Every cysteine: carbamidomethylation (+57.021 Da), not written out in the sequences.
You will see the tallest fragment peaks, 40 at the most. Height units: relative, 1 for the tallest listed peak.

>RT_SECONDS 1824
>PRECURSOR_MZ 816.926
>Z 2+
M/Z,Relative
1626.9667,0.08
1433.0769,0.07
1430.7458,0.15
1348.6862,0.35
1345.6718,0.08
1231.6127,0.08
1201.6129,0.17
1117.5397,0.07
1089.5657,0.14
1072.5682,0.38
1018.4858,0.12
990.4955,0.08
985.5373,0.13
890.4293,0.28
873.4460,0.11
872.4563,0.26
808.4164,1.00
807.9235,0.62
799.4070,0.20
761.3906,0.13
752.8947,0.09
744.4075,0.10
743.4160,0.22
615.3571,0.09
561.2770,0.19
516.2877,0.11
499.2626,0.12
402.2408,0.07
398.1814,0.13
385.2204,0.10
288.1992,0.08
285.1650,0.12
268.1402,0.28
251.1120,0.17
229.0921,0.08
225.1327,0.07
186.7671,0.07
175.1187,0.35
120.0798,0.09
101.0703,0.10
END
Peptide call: QRFESIEQVNNLR [very strong]
Mods: none
Chemical formula: C69H113N23O23
Backbone bonds with an ion: 12 of 12
Matched peaks:
101.0703,a1
120.0798,F immonium
175.1187,y1
229.0921,internal NN
268.1402,b2-17
285.1650,b2
288.1992,y2
385.2204,y3-17
402.2408,y3
499.2626,y4-17
516.2877,y4
561.2770,b4
615.3571,y5
743.4160,y6
752.8947,y12^2
761.3906,b6
807.9235,prec-18^2
808.4164,prec-17^2
872.4563,y7
890.4293,b7
985.5373,y8
990.4955,a8
1018.4858,b8
1072.5682,y9
1201.6129,y10
1231.6127,b10
1348.6862,y11

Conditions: Recorded for this sample: run type: standard. Fragmentation: HCD. Sample: chemically synthesised peptides.